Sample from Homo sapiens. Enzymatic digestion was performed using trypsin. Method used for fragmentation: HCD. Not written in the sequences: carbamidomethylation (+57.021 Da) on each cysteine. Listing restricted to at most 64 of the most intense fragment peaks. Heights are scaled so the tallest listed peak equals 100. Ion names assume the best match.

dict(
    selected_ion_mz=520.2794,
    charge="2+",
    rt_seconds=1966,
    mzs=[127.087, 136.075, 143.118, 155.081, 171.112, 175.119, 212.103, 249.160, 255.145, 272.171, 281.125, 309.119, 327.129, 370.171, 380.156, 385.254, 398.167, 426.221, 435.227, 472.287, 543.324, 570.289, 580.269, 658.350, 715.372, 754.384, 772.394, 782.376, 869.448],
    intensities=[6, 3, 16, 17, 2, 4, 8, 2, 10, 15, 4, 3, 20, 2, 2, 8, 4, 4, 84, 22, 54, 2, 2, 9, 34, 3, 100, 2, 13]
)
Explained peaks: y(1) +R 175.12, y(2) +P 272.17, y(3) +L 385.25, y(4) +S 472.29, y(5) +A 543.32, y(6) +N[Deamidated] 658.35, y(7) +G 715.37, y(8) +G 772.39, y(9) +P 869.45, y(9)^2+ 435.23, b(2) +GL 171.11, y(2)-17 255.15, y(8)-18 754.38, y(9)-18^2+ 426.22, a(2) 143.12, internal PG-28 127.09, internal PG 155.08, internal PGG 212.10, internal PGGN[Deamidated] 327.13, internal PGGN[Deamidated]A 398.17
Likeliest peptide: GLPGGN[Deamidated]ASLPR
Confidence: secure, 99%
Other possibilities: n/a
Formula: C44H74N14O15; Theoretical neutral mass: 1038.5458 Da; Mass error: -1.5 ppm; Matched intensity: 95%; Cleavages seen: 9 of 10; Measured neutral mass: 1038.544 Da; Order not fixed by the main ion series: G1-L2